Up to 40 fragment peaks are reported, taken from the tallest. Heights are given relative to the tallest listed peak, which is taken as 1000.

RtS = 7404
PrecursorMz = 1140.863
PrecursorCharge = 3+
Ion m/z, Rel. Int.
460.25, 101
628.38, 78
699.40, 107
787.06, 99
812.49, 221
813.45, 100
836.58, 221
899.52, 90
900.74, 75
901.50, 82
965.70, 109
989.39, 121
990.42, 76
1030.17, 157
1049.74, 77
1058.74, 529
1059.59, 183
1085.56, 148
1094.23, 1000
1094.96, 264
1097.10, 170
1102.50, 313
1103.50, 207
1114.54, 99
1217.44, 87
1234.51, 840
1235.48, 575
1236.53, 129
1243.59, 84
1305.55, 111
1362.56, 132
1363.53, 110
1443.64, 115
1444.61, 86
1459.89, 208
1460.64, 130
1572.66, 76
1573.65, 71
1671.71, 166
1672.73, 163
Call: [TMT6plex]-TEPAALSSQEAEEVEEEGAPDYENLQELN
Match probability: 0.90
Formula: C141[13C]4H223N34[15N]O60 | Share of listed intensity explained: 75% | Bonds covered: 15 of 28 | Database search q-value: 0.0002 | Observed mass: 3419.567 Da | Order not shown by the fragments: T1-E2, P3-A4, S8-Q9, A11-E12, P20-L25, Q26-N29
Peak identities: 460.25 b(2) | 628.38 b(4) | 699.40 b(5) | 787.06 b(13) 2+ | 812.49 b(6) | 813.45 b(6) isotope | 836.58 b(14) 2+ | 899.52 b(7) | 965.70 b(16) 2+ | 1030.17 b(17) 2+ | 1049.74 b(18)-H2O 2+ | 1058.74 b(18) 2+ | 1094.23 b(19) 2+ | 1114.54 b(9) | 1217.44 y(10)-NH3 | 1234.51 y(10) | 1235.48 y(10) isotope | 1243.59 b(10) | 1305.55 y(11) | 1362.56 y(12) | 1363.53 y(12) isotope | 1443.64 b(12) | 1444.61 b(12) isotope | 1459.89 b(25) 2+ | 1572.66 b(13) | 1573.65 b(13) isotope | 1671.71 b(14) | 1672.73 b(14) isotope

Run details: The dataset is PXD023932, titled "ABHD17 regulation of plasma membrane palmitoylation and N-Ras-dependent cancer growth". Species sampled: Homo sapiens. The sample: strain: OCI-AML3; material: cells. Digestion enzyme: trypsin. Peptide fragmentation: CID. Fragment m/z values are accurate only to about 0.5.